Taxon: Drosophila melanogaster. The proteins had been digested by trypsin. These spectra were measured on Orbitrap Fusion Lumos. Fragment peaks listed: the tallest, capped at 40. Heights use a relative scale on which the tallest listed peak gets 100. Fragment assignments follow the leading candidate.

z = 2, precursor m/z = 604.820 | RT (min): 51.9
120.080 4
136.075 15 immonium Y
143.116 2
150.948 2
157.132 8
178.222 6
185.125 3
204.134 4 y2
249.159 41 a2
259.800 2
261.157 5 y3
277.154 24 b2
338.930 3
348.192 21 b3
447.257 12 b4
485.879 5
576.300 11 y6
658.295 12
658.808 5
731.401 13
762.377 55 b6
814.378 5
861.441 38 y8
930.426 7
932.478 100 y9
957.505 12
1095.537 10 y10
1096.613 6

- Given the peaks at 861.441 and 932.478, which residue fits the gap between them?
  For a gap of 71.037, the match is alanine (A), with residue mass 71.037.

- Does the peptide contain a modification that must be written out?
  No, nothing to report.

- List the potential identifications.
  LYAVWESVGGK (99%)

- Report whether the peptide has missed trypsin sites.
  Zero.

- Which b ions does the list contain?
  b2, b3, b4 and b6.